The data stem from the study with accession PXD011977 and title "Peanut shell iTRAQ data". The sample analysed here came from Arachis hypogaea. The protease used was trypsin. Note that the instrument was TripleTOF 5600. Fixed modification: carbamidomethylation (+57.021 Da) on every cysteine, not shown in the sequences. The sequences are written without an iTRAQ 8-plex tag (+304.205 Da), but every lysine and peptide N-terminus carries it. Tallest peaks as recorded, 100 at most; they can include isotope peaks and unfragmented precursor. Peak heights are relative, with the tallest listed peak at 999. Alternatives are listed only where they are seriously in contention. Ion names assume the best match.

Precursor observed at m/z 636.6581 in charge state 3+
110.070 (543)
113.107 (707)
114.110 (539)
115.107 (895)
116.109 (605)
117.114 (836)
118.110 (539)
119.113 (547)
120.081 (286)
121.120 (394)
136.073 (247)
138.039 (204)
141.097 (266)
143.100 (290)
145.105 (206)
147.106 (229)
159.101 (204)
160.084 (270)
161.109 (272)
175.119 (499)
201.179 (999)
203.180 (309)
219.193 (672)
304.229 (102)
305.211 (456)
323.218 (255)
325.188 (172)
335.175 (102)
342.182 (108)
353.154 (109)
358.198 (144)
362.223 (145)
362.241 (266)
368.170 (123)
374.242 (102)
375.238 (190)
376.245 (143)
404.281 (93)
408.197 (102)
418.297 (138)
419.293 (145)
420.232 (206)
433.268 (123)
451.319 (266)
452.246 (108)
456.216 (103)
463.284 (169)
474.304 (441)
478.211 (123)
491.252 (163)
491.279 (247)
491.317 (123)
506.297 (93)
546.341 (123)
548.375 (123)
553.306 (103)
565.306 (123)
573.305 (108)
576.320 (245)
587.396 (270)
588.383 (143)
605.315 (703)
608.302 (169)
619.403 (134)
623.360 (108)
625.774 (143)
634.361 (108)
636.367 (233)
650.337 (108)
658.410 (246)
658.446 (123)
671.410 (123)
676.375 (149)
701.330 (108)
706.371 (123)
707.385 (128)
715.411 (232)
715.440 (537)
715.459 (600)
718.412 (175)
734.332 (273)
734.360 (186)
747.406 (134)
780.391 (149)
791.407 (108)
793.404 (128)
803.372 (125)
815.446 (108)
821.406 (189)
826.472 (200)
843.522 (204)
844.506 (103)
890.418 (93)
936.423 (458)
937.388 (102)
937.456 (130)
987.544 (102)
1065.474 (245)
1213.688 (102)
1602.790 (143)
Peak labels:
  175.12 y1
  375.24 y3
  474.30 y4
  587.40 y5
  715.44 y7
  843.52 y8
  362.24 b1
  491.28 b2
  605.32 b3
  734.36 b4
  821.41 b5
  936.42 b6
  1065.47 b7
  826.47 y8-NH3
  803.37 b5-H2O
  463.28 a2
  706.37 a4
  793.40 a5
  305.21 intact tag
  113.11 tag reporter
  114.11 tag reporter
  115.11 tag reporter
  116.11 tag reporter
  117.11 tag reporter
  118.11 tag reporter
  119.11 tag reporter
  121.12 tag reporter
Top candidate: GENESDEQGAIVTVR
Confidence: 0.99
Could also be: nothing close
PTMs: only the fixed ones
Chemical formula: C71[13C]7H130N23[15N]O31
Cleavages seen: 12 of 14
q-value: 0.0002